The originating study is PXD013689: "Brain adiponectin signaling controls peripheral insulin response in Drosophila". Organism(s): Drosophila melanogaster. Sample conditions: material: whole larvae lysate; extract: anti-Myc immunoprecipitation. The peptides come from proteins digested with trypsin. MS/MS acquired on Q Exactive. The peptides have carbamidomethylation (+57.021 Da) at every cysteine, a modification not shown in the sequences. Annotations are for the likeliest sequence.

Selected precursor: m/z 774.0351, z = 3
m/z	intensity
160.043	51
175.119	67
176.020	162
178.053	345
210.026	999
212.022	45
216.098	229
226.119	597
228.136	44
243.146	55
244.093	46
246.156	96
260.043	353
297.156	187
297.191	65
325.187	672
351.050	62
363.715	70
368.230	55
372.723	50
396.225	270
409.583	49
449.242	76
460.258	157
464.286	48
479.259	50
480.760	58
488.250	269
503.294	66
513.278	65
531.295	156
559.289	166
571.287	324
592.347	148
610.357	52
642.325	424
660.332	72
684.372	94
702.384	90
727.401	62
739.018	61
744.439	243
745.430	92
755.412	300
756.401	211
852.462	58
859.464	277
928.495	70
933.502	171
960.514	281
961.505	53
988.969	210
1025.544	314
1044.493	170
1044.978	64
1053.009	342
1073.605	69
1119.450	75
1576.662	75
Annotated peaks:
175.12: y1 +R
246.16: y2 +A
503.29: y4 +KE
744.44: y6 +QL
372.72: y6(2+)
859.46: y7 +N(deam)
960.51: y8 +T
480.76: y8(2+)
1073.61: y9 +L
988.97: y16(2+)
1053.01: y17(2+) +Q
216.10: b2 +SQ
1119.45: b9
1576.66: b13
243.15: y4-H2O(2+)
363.72: y6-H2O(2+)
1044.49: y17-NH3(2+)
Putative peptide: SQQDEERMDQLTN(deam)QLKEAR
Assignment confidence: near certain
Modified residues: deamidation on N13
Molecular formula: C92H154N30O38S
Calculated monoisotopic mass: 2319.0761 Da
Neutral mass: 2319.083 Da
Order taken from the database: S1-Q2, D4-D9, Q14-L15, K16-E17